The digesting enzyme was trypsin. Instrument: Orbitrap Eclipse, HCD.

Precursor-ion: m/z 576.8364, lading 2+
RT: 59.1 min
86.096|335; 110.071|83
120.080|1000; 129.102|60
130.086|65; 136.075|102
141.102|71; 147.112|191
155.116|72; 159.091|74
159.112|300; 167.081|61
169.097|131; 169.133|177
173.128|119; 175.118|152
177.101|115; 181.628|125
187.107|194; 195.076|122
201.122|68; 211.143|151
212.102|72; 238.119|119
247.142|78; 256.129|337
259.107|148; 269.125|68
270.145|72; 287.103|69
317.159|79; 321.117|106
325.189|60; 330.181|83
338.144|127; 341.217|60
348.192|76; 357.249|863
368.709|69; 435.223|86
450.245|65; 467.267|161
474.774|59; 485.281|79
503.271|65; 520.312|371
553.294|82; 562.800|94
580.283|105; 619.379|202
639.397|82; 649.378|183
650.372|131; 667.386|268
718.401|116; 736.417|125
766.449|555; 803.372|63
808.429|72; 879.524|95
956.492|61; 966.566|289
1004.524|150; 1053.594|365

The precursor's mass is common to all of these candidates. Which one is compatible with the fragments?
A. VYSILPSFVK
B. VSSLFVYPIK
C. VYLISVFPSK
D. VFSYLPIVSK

The answer is B. How many b and y ions match? 2 for A, 9 for B, 2 for C and 3 for D.

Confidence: 99%
Peak annotations:
L/I immonium: 86.10
F immonium: 120.08
y(1)-H2O: 129.10
y(1)-NH3: 130.09
Y immonium: 136.08
y(1): 147.11
a(2): 159.11
b(2)-H2O: 169.10
SL-CO internal: 173.13
b(2): 187.11
SL internal: 201.12
PI internal: 211.14
FV internal: 247.14
b(3)-H2O: 256.13
SLF-H2O internal: 330.18
SLF internal: 348.19
y(3): 357.25
SSLF internal: 435.22
y(8)-H2O 2+: 474.77
y(4): 520.31
y(5): 619.38
y(6): 766.45
y(7): 879.52
y(8): 966.57
y(9): 1053.59